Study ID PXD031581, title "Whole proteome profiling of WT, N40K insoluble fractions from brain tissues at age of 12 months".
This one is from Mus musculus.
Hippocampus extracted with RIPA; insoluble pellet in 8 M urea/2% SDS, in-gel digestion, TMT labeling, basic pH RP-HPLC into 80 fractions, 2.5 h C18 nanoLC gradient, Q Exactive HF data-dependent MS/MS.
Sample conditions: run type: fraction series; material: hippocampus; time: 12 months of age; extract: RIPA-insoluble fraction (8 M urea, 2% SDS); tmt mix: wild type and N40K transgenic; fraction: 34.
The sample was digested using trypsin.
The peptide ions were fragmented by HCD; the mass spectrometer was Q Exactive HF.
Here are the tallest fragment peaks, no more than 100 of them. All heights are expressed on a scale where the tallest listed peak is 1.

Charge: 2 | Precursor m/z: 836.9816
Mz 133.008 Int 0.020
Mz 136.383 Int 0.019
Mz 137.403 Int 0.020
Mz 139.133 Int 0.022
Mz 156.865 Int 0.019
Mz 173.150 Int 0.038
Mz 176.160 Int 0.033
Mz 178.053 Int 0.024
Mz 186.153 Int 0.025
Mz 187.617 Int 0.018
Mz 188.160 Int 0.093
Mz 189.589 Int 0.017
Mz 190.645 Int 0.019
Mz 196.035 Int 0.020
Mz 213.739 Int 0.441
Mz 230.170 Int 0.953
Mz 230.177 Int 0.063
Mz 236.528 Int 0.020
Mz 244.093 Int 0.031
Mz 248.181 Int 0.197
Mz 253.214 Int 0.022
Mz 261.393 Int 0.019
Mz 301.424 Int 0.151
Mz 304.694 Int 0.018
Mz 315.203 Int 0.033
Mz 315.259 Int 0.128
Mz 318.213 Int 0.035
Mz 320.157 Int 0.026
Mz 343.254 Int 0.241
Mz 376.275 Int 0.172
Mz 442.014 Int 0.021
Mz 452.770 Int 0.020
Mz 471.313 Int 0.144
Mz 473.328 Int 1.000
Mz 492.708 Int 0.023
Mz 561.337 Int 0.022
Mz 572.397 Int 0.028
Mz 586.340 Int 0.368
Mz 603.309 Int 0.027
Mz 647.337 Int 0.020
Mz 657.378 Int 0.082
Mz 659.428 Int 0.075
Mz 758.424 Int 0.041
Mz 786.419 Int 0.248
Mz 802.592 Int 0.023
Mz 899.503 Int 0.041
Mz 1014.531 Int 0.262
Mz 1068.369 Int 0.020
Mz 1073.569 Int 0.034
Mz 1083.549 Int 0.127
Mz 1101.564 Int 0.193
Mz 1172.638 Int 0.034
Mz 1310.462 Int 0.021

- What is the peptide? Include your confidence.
  [+229.1629]-LQDAELDSVPK[+229.1629] 99%

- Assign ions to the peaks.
  376.275 y1
473.328 y2
572.397 y3
659.428 y4
343.254 b1
471.313 b2
586.340 b3
657.378 b4
786.419 b5
899.503 b6
1014.531 b7
1101.564 b8
1083.549 b8-H2O
315.259 a1
758.424 a5
1073.569 a8
244.093 int QD
230.170 intact tag

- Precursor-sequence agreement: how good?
  Error in ppm: +2.2 (calculated m/z 836.9797).

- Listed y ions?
  y1, y2, y3 and y4.